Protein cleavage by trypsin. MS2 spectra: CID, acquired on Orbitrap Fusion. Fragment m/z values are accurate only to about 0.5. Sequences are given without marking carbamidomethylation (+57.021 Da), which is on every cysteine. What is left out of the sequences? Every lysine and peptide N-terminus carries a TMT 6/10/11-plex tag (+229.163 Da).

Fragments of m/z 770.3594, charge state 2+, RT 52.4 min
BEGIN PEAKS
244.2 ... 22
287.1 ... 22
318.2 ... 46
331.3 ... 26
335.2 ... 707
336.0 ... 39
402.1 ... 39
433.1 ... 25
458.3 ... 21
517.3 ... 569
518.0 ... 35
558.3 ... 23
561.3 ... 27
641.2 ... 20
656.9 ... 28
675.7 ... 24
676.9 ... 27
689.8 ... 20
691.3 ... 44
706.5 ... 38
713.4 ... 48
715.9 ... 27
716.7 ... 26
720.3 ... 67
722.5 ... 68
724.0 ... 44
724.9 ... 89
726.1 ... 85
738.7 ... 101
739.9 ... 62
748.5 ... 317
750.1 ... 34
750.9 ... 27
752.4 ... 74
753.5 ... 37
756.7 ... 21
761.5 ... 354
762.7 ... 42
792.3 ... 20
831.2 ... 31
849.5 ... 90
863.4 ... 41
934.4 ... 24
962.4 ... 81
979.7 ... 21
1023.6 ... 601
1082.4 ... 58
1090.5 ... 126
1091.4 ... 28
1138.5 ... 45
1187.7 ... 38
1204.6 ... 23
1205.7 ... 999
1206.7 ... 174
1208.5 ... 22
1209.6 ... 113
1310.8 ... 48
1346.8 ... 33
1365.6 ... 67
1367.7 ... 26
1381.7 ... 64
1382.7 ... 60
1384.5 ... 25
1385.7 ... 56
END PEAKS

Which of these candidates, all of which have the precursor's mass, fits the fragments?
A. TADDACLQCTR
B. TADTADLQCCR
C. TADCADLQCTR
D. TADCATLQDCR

D. b and y ions matched: 9 for A, 10 for B, 11 for C and 17 for D.

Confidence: 0.99
Matched peaks: 1205.7 [b9], 335.2 [y2], 1023.6 [y8], 517.3 [b3], 761.5 [prec-18^2], 748.5 [b5], 1206.7 [b9 isotope], 1090.5 [b8], 1209.6 [y10], 849.5 [b6], 962.4 [b7], 1365.6 [b10], 318.2 [y2-17], 1138.5 [y9], 691.3 [y5], 863.4 [y7], 402.1 [b2], 1187.7 [b9-18], 1091.4 [b8 isotope], 331.3 [b1], 792.3 [y6]